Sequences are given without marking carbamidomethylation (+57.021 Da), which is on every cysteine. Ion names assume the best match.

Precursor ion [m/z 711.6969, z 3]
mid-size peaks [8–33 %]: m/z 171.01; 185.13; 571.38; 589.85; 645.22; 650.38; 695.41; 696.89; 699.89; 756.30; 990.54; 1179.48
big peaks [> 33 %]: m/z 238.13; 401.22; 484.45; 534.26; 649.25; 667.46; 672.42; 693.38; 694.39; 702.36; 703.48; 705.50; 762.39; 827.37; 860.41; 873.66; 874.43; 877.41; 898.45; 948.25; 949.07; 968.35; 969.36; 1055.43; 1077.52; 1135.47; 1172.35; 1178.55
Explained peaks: 534.26 is y4 | 649.25 is y5 +D | 762.39 is y6 +I | 877.41 is y7 +D | 990.54 is y8 +L | 1077.52 is y9 +S | 1178.55 is y10 +T | 589.85 is y10(2+) | 948.25 is y18(2+) | 238.13 is b2 +TK[Label:13C(6)15N(2)] | 756.30 is b8 | 827.37 is b9 +A | 650.38 is y5 M+1 | 1179.48 is y10 M+1
Likeliest peptide: TK[Label:13C(6)15N(2)]SDSGTAAQTSLDIDK[Label:13C(6)15N(2)]NEK[Label:13C(6)15N(2)]
Match confidence: very high
Mods: a heavy SILAC label on K2, a heavy SILAC label on K17 and a heavy SILAC label on K20
Molecular formula: C67[13C]18H145N19[15N]6O37
Calculated monoisotopic mass: 2132.0659 Da
Explained intensity: 34%
Bond coverage: 10 of 19
Source protein: BRCA1-A complex subunit RAP80 (UIMC1, Q96RL1)
Taxon: Homo sapiens
Measured neutral mass: 2132.069 Da
Order taken from the database: T1-K2, S3-A8, K17-K20

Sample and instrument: Source species: Homo sapiens. The peptides were measured on Orbitrap Fusion. Low-resolution MS/MS; allow 0.5 m/z on fragment masses.